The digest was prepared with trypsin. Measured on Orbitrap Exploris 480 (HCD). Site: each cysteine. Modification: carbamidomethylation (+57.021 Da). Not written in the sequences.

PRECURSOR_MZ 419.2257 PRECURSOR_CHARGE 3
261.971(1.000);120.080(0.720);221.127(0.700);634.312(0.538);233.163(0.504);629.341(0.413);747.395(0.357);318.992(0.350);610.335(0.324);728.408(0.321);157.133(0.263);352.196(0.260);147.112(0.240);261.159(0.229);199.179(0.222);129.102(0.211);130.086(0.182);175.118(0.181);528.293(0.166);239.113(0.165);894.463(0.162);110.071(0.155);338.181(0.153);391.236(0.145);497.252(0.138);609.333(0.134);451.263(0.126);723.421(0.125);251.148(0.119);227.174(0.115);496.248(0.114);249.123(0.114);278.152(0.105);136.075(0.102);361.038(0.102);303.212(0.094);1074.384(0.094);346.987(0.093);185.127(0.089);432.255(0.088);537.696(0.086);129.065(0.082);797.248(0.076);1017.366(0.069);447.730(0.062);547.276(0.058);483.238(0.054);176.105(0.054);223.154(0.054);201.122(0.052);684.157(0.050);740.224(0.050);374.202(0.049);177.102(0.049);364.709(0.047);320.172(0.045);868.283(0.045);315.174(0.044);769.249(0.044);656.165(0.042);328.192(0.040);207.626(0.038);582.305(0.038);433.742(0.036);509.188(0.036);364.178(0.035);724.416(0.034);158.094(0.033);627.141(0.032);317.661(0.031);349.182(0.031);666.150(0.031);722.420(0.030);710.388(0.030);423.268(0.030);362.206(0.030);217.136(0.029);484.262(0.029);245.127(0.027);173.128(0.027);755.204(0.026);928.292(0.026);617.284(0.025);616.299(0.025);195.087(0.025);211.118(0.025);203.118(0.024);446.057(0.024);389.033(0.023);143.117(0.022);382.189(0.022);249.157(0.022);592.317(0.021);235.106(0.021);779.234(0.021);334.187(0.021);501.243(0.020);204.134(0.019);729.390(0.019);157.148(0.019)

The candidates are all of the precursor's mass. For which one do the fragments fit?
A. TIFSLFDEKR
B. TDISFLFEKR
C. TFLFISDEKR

TFLFISDEKR, option C.

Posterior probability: 99%
Peak annotations: 120.080: imm. F; 158.094: y1-NH3; 175.118: y1; 207.626: y3-H2O 2+; 221.127: a2; 249.123: b2; 303.212: y2; 317.661: y5 2+; 362.206: b3; 374.202: y6 2+; 432.255: y3; 547.276: y4; 616.299: y5-H2O; 617.284: y5-NH3; 634.312: y5; 729.390: y6-H2O; 747.395: y6; 894.463: y7
Probable co-eluting peptide: ILIFSSR (2+, m/z 418.25): 227.174: b2; 349.182: y3; 496.248: y4; 609.333: y5; 722.420: y6